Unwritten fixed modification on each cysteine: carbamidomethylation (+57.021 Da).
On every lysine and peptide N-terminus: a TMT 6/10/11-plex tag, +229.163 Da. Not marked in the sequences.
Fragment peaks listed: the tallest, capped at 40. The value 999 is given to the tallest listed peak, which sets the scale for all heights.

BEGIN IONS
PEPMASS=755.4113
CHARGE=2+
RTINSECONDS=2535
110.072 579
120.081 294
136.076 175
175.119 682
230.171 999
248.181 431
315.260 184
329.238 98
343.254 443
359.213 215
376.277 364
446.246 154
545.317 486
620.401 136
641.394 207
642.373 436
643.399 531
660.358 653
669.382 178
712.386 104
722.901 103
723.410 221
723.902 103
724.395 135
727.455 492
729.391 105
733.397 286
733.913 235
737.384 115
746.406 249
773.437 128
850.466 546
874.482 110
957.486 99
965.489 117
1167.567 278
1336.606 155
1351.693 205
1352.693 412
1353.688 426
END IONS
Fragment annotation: 175.12: y1; 737.38: y7; 850.47: y8; 965.49: y9; 1167.57: y10; 343.25: b1; 660.36: b3; 773.44: b4; 874.48: b5; 315.26: a1; 746.41: p-18^2; 230.17: intact tag
Possible peptides: {"LW[+15.9949]DLTTGTTTR": "fairly confident, 90%"}
Mods: oxidation on W2; Mass error: +2.8 ppm; Intensity explained: 38%; Cleavages seen: 6 of 10; Protein: Small ribosomal subunit protein RACK1 (Rack1, P63245); Order not shown by the fragments: T6-T10

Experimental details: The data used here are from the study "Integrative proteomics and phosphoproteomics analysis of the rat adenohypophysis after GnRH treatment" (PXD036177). Organism: Rattus norvegicus. The sample: material: adenohypophysis; multiplexed conditions: negative control and GnRH (gonadorelin) treated. Proteins were proteolysed with trypsin. Instrument used: Q Exactive HF. Fragmentation used: HCD.